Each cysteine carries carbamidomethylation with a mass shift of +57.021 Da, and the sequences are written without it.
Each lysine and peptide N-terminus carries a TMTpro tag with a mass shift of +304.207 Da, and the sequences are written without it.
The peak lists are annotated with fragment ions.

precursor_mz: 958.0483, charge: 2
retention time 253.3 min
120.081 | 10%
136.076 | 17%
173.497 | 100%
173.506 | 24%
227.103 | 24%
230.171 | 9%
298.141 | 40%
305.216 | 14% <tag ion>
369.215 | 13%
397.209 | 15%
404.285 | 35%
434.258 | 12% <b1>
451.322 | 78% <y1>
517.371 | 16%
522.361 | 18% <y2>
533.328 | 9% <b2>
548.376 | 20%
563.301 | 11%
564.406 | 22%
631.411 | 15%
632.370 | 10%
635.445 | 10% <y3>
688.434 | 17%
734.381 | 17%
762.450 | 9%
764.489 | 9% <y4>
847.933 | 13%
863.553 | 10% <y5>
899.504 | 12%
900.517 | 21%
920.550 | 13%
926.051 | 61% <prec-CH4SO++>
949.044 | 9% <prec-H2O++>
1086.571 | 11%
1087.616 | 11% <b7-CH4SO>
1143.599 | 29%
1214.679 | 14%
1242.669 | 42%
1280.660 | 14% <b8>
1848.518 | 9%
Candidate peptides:
  EVMQM[+15.9949]LVELAK (possible, 50%)
  EVM[+15.9949]QMLVELAK (possible, 45%)
Another precursor seems to contribute: VLNGPDGEGVPEAVVTLNNQIK, 3+, precursor 957.87. Ions: b2 517.371, y2 564.406, b3 631.411, b4 688.434, b6 900.517, y5 920.550, b9 1143.599, b10 1242.669

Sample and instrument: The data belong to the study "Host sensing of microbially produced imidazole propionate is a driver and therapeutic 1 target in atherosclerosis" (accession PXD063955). The sample material stems from Mus musculus. Proteolysis: trypsin. Fragment spectra were generated by HCD and measured on Orbitrap Fusion.